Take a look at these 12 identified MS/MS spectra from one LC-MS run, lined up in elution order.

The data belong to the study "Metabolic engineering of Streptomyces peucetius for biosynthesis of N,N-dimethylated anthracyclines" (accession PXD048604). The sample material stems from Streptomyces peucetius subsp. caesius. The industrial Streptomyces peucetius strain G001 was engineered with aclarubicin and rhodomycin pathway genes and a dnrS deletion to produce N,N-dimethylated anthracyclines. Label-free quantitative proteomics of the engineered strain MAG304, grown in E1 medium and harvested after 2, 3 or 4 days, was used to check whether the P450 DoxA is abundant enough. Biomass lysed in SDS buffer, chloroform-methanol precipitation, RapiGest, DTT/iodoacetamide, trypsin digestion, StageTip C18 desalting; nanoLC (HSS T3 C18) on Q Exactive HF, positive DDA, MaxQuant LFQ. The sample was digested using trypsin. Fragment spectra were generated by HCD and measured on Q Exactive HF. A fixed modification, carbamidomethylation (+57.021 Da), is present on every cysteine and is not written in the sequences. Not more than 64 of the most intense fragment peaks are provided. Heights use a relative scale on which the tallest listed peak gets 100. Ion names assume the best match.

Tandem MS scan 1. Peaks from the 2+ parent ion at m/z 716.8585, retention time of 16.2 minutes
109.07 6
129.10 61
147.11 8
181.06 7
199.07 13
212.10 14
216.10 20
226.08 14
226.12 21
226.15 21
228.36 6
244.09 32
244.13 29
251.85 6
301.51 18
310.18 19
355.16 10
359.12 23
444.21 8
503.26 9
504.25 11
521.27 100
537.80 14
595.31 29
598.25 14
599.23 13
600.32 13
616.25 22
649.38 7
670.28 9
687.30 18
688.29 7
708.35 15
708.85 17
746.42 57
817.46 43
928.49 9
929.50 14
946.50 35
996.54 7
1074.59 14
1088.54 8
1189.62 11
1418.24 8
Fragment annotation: 129.10 -> y1-H2O | 147.11 -> y1 | 212.10 -> internal PN | 216.10 -> a2 | 226.08 -> b2-H2O | 226.15 -> internal PK | 244.09 -> b2 | 244.13 -> internal DK | 310.18 -> y2 | 359.12 -> b3 | 444.21 -> internal DKEA | 503.26 -> y4-H2O | 504.25 -> y4-NH3 | 521.27 -> y4 | 537.80 -> y9++ | 595.31 -> y10++ | 598.25 -> b5-H2O | 599.23 -> b5-NH3 | 600.32 -> internal PKPNY | 616.25 -> b5 | 649.38 -> y5 | 670.28 -> b6-NH3 | 687.30 -> b6 | 708.35 -> precursor-NH3++ | 708.85 -> precursor-NH3++ M+1 | 746.42 -> y6 | 817.46 -> y7 | 928.49 -> y8-H2O | 946.50 -> y8 | 1074.59 -> y9 | 1189.62 -> y10
Sequences that fit:
1. NEDKEAPKPNYK 0.99
Error: +2.1 ppm
Bonds covered: 9 of 11
Stretches of unproven order: N1-E2, P9-N10

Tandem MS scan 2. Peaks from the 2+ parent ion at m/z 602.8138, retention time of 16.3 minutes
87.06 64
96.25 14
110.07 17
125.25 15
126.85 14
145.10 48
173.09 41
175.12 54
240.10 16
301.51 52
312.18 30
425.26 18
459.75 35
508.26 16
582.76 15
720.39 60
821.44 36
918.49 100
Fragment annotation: 87.06 -> immonium N | 110.07 -> immonium H | 145.10 -> a2 | 173.09 -> b2 | 175.12 -> y1 | 312.18 -> y2 | 425.26 -> y3 | 459.75 -> y8++ | 508.26 -> y9-NH3++ | 720.39 -> y6 | 821.44 -> y7 | 918.49 -> y8
Sequences that fit:
1. TANPTGTHIHR 0.99
Error: +1.8 ppm
Bonds covered: 7 of 10
Stretches of unproven order: T1-A2, G6-H8

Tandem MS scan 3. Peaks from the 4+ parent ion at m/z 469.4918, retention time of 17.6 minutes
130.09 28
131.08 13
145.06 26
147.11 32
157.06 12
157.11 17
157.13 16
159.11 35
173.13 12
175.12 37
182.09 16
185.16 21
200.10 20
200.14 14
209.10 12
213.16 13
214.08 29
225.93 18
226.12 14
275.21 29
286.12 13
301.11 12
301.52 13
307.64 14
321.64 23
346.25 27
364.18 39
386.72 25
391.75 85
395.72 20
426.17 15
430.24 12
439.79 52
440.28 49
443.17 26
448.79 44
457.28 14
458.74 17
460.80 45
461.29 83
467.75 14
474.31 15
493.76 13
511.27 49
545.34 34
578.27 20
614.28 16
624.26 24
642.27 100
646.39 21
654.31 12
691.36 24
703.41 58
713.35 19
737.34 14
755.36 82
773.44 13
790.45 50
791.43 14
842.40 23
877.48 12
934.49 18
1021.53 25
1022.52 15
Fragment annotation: 130.09 -> y1-NH3 | 145.06 -> internal SG | 147.11 -> y1 | 185.16 -> internal IV-CO | 200.10 -> internal AQ | 200.14 -> internal AK | 213.16 -> internal IV | 275.21 -> y2 | 286.12 -> b6++ | 321.64 -> b7++ | 346.25 -> y3 | 386.72 -> y8-H2O++ | 395.72 -> y8++ | 430.24 -> y9-H2O++ | 443.17 -> b4 | 457.28 -> y4-NH3 | 458.74 -> y10-H2O++ | 467.75 -> y10++ | 474.31 -> y4 | 511.27 -> y11++ | 545.34 -> y5 | 578.27 -> b7-CH4SO | 614.28 -> a7 | 624.26 -> b7-H2O | 642.27 -> b7 | 646.39 -> y6 | 691.36 -> b8-CH4SO | 703.41 -> y7 | 737.34 -> b8-H2O | 755.36 -> b8 | 790.45 -> y8 | 877.48 -> y9 | 934.49 -> y10 | 1021.53 -> y11
Sequences that fit:
1. TM[+15.9949]GHAGAIVSGSSGTAQAKK 0.99
Error: +3.5 ppm
Bonds covered: 15 of 19
Stretches of unproven order: T1-H4, A5-G6

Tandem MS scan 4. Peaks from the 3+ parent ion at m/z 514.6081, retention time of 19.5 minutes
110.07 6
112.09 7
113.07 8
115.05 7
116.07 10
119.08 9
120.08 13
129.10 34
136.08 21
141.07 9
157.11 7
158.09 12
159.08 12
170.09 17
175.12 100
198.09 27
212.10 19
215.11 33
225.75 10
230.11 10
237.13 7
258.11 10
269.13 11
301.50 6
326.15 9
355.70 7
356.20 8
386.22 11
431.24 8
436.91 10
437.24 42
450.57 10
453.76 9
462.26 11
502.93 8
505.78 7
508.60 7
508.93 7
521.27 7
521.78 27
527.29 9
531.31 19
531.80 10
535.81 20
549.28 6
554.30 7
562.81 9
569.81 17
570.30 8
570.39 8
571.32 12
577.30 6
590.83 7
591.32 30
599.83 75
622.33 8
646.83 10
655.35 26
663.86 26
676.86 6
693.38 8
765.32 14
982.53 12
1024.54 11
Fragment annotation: 112.09 -> immonium R-NH3 | 115.05 -> b2 | 120.08 -> immonium F | 141.07 -> internal GT-H2O | 157.11 -> y1-H2O | 158.09 -> y1-NH3 | 159.08 -> internal GT | 175.12 -> y1 | 198.09 -> b3-H2O | 212.10 -> internal PGG | 230.11 -> internal TQ | 326.15 -> b4-H2O | 453.76 -> y9-NH3++ | 462.26 -> y9++ | 508.60 -> precursor-H2O+++ | 508.93 -> precursor-NH3+++ | 527.29 -> y10-NH3++ | 535.81 -> y10++ | 562.81 -> y11-NH3++ | 571.32 -> y11++ | 591.32 -> y12-NH3++ | 599.83 -> y12++ | 655.35 -> y13-NH3++ | 663.86 -> y13++ | 693.38 -> y7-NH3
Sequences that fit:
1. GGTQGAFGRPGGPARR 0.99
Error: +3.5 ppm
Bonds covered: 7 of 15
Protein's organism: Streptomyces peucetius
Stretches of unproven order: G8-R15

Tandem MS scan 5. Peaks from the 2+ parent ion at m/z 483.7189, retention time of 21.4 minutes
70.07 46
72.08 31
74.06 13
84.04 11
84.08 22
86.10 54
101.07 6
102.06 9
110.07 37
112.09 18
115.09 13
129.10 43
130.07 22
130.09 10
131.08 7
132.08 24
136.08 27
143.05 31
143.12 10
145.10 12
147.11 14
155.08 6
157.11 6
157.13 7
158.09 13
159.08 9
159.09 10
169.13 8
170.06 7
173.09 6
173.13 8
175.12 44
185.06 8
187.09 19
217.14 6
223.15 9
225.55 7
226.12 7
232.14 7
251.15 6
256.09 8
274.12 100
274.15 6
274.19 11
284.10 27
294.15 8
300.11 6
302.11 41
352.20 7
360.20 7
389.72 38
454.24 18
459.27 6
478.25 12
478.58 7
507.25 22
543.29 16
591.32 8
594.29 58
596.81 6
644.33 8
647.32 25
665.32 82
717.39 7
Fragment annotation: 74.06 -> immonium T | 112.09 -> immonium R-NH3 | 157.11 -> y1-H2O | 158.09 -> y1-NH3 | 159.09 -> immonium W | 175.12 -> y1 | 274.12 -> a2 | 284.10 -> b2-H2O | 302.11 -> b2 | 507.25 -> y5 | 594.29 -> y6 | 665.32 -> y7
Sequences that fit:
1. DWASGTSSR 0.99
Error: +3.1 ppm
Bonds covered: 4 of 8
Protein's organism: Streptomyces peucetius
Stretches of unproven order: D1-W2, G5-S8

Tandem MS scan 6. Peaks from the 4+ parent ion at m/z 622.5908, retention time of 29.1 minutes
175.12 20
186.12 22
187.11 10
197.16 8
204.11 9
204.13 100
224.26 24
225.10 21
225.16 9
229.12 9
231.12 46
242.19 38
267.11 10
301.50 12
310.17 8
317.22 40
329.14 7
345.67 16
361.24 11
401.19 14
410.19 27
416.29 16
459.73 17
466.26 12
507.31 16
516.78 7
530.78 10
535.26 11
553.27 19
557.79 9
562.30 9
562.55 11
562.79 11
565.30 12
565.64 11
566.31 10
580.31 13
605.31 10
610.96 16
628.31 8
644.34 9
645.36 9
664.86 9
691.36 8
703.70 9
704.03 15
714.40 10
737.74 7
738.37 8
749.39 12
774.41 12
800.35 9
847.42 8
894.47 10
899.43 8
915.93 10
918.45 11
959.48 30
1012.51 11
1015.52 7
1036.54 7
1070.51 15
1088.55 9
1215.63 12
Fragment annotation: 186.12 -> y2-H2O | 187.11 -> y2-NH3 | 204.13 -> y2 | 225.10 -> internal HS | 225.16 -> b2-NH3 | 229.12 -> internal EV | 242.19 -> b2 | 267.11 -> internal HE | 317.22 -> y3 | 329.14 -> internal NDV | 361.24 -> b3-H2O | 416.29 -> y4 | 466.26 -> b9++ | 530.78 -> b10++ | 535.26 -> y10-H2O++ | 562.30 -> y21++++ | 562.55 -> y21++++ M+1 | 562.79 -> y21++++ M+2 | 565.30 -> y15+++ | 580.31 -> b11++ | 645.36 -> y6 | 664.86 -> y12++ | 691.36 -> b19+++ | 703.70 -> y20+++ | 704.03 -> y20+++ M+1 | 714.40 -> y13++ | 749.39 -> y21+++ | 774.41 -> y7 | 959.48 -> y9 | 1036.54 -> b19++ | 1070.51 -> y10-NH3 | 1215.63 -> y11
Sequences that fit:
1. LKHSGASLHEVIKQGQENDVIGK 0.99
Error: +4.0 ppm
Bonds covered: 13 of 22
Protein's organism: Streptomyces peucetius
Stretches of unproven order: L1-K2, S4-L8, K13-Q14, G15-Q16, N18-D19, G22-K23

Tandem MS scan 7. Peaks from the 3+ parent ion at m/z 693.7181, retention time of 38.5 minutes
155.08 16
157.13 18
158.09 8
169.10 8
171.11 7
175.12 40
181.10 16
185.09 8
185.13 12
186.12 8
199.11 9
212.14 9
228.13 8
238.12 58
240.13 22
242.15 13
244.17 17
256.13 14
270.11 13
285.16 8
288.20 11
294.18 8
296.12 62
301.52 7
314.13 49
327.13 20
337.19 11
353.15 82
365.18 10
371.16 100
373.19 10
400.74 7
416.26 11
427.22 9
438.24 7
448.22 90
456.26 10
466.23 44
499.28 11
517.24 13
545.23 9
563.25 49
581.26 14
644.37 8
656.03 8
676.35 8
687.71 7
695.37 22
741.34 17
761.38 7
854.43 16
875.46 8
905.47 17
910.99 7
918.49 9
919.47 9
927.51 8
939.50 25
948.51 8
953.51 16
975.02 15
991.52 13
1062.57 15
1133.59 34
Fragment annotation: 157.13 -> a2 | 158.09 -> y1-NH3 | 175.12 -> y1 | 185.13 -> b2 | 242.15 -> b3 | 400.74 -> y7++ | 416.26 -> y4 | 456.26 -> y8-H2O++ | 644.37 -> y6 | 687.71 -> precursor-H2O+++ | 875.46 -> y16-NH3++ | 910.99 -> y17-NH3++ | 939.50 -> y18-NH3++ | 975.02 -> y19-NH3++ | 1133.59 -> b12-NH3
Sequences that fit:
1. IAGAAAEERAPLERVEAIGR 0.90
Error: +4.4 ppm
Bonds covered: 6 of 19
Protein's organism: Streptomyces peucetius
Stretches of unproven order: I1-A2, A4-E13, V15-E16, A17-G19

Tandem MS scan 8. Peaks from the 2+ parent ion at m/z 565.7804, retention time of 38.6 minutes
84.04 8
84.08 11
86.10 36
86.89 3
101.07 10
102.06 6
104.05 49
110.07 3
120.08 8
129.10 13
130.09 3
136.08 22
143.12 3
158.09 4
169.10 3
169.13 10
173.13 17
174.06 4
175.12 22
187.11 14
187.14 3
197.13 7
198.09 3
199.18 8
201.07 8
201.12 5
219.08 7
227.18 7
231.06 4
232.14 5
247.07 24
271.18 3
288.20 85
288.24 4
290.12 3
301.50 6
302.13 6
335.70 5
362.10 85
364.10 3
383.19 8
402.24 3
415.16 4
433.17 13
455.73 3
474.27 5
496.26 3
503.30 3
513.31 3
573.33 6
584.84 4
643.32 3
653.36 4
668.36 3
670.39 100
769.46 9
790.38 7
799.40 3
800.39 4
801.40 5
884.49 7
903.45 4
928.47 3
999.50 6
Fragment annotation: 86.10 -> immonium L/I | 104.05 -> immonium M | 158.09 -> y1-NH3 | 169.13 -> internal VP-CO | 175.12 -> y1 | 197.13 -> internal VP | 219.08 -> a2 | 231.06 -> internal DD | 247.07 -> b2 | 271.18 -> y2-NH3 | 288.20 -> y2 | 335.70 -> y6++ | 362.10 -> b3 | 383.19 -> internal PVAD | 474.27 -> y4 | 573.33 -> y5 | 653.36 -> y6-NH3 | 670.39 -> y6 | 769.46 -> y7 | 884.49 -> y8 | 999.50 -> y9
Sequences that fit:
1. MDDVPVADIR 0.99
Error: +2.2 ppm
Bonds covered: 8 of 9
Protein's organism: Streptomyces peucetius
Stretches of unproven order: A7-D8

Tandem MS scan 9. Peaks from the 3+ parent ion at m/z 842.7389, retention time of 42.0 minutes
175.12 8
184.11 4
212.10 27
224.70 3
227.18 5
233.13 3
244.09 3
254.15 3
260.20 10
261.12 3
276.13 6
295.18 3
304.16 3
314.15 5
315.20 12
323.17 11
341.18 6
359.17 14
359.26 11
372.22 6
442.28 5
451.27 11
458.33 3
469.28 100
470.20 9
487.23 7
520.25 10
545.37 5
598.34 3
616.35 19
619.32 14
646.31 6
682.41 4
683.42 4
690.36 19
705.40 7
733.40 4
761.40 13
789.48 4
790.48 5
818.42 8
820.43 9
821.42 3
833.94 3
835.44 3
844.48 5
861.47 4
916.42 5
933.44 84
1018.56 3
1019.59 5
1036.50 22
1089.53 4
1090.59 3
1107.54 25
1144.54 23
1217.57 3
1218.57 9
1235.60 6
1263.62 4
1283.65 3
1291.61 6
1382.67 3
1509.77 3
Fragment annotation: 184.11 -> internal PN-CO | 212.10 -> internal PN | 244.09 -> internal AGD | 260.20 -> y2 | 276.13 -> internal FQ | 359.17 -> internal PNF | 359.26 -> y3 | 458.33 -> y4 | 487.23 -> internal PNFQ | 520.25 -> b4 | 545.37 -> y5 | 619.32 -> b5 | 646.31 -> b12++ | 690.36 -> b6 | 705.40 -> y6 | 733.40 -> a7 | 761.40 -> b7 | 818.42 -> b8 | 820.43 -> y7 | 916.42 -> b9-NH3 | 933.44 -> b9 | 1036.50 -> y9 | 1089.53 -> y10-H2O | 1107.54 -> y10 | 1144.54 -> b11 | 1218.57 -> y11-NH3 | 1235.60 -> y11 | 1263.62 -> a12 | 1291.61 -> b12 | 1382.67 -> y12
Sequences that fit:
1. RAYEVAAGDPNFQATDDCSVVLK 0.99
Error: +3.6 ppm
Bonds covered: 16 of 22
Protein's organism: Streptomyces peucetius
Stretches of unproven order: R1-E4, P10-N11, T15-D16, L22-K23

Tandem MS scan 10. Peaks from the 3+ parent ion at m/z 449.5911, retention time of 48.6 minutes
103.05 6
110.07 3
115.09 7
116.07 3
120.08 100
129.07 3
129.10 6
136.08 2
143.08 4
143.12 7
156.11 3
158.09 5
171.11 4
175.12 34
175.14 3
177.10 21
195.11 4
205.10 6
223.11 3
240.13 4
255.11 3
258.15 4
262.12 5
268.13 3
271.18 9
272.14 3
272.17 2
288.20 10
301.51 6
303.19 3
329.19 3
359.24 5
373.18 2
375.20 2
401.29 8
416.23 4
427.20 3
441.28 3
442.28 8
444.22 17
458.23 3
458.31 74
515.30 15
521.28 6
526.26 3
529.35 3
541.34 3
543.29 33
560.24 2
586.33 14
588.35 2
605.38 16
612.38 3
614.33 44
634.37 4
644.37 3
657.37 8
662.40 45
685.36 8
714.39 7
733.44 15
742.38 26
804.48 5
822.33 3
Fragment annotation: 115.09 -> internal AA-CO | 120.08 -> immonium F | 129.07 -> internal AG | 143.08 -> internal AA | 143.12 -> internal AV-CO | 158.09 -> y1-NH3 | 171.11 -> internal AV | 175.12 -> y1 | 177.10 -> internal GF-CO | 205.10 -> internal GF | 255.11 -> b2-NH3 | 262.12 -> internal GFG | 271.18 -> y2-NH3 | 272.14 -> b2 | 288.20 -> y2 | 303.19 -> y5++ | 373.18 -> b3 | 375.20 -> internal GFGL | 401.29 -> y3 | 416.23 -> a4 | 427.20 -> b4-NH3 | 441.28 -> y4-NH3 | 444.22 -> b4 | 458.31 -> y4 | 515.30 -> a5 | 526.26 -> b5-NH3 | 543.29 -> b5 | 586.33 -> a6 | 588.35 -> y5-NH3 | 605.38 -> y5 | 614.33 -> b6 | 657.37 -> a7 | 662.40 -> y6 | 685.36 -> b7 | 714.39 -> a8 | 733.44 -> y7 | 742.38 -> b8 | 804.48 -> y8
Sequences that fit:
1. DRTAVAAGFGLLR 0.99
Error: +3.6 ppm
Bonds covered: 11 of 12
Protein's organism: Streptomyces peucetius
Stretches of unproven order: D1-R2

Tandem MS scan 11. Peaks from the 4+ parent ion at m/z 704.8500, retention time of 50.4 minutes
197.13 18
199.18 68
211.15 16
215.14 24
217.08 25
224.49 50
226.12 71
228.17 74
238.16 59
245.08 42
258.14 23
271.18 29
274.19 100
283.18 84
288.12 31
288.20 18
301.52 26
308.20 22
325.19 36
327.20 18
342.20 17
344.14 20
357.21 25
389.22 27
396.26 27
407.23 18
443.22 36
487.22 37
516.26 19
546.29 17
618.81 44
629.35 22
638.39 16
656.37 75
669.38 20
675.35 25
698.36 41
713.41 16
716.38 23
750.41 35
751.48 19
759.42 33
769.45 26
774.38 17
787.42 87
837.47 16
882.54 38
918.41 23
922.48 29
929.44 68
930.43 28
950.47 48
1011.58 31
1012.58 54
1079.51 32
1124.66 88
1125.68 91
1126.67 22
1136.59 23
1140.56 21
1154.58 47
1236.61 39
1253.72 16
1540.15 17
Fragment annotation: 245.08 -> y2-NH3 | 288.12 -> internal TGE | 308.20 -> internal LPP | 443.22 -> internal PAHH | 487.22 -> y4 | 516.26 -> b4 | 618.81 -> y11++ | 629.35 -> b5 | 675.35 -> y12++ | 698.36 -> b6-H2O | 716.38 -> b6 | 759.42 -> a7 | 787.42 -> b7 | 922.48 -> a8 | 929.44 -> y8 | 950.47 -> b8 | 1079.51 -> b9 | 1236.61 -> y11
Sequences that fit:
1. RIDMLSAYETTGELPPIPAHHPQQD 0.90
Error: +3.9 ppm
Bonds covered: 10 of 24
Stretches of unproven order: R1-M4, T10-E13, P15-I17, P18-H21, P22-D25

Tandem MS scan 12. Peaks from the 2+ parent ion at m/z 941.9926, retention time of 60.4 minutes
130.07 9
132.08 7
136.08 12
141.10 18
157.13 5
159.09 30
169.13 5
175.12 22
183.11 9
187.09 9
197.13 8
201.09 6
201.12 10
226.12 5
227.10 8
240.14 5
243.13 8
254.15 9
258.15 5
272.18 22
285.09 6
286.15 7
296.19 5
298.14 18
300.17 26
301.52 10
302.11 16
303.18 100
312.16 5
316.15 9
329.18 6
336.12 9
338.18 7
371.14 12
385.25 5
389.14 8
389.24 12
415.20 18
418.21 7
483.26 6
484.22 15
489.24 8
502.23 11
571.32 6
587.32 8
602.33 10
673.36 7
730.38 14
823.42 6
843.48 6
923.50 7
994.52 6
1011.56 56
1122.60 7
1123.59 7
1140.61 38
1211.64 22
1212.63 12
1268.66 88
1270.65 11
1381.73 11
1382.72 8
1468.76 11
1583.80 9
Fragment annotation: 159.09 -> immonium W | 175.12 -> y1 | 183.11 -> internal SL-H2O | 201.09 -> internal AE | 201.12 -> internal SL | 240.14 -> internal SLG-H2O | 258.15 -> internal SLG | 272.18 -> a2 | 286.15 -> y2-NH3 | 298.14 -> internal EAP | 300.17 -> b2 | 302.11 -> internal WD | 303.18 -> y2 | 316.15 -> internal DSL | 329.18 -> internal SLGA | 371.14 -> internal WDS-H2O | 389.14 -> internal WDS | 415.20 -> b3 | 418.21 -> y3 | 484.22 -> b4-H2O | 489.24 -> y4 | 502.23 -> b4 | 602.33 -> y5 | 673.36 -> y6 | 730.38 -> y7 | 843.48 -> y8 | 923.50 -> y9-NH3 | 1011.56 -> y10 | 1122.60 -> y11-H2O | 1123.59 -> y11-H2O M+1 | 1140.61 -> y11 | 1211.64 -> y12 | 1268.66 -> y13 | 1381.73 -> y14 | 1468.76 -> y15 | 1583.80 -> y16
Sequences that fit:
1. LWDSLGAEAPLGALADQR 0.99
Error: +6.5 ppm
Bonds covered: 15 of 17
Stretches of unproven order: L1-W2, A9-P10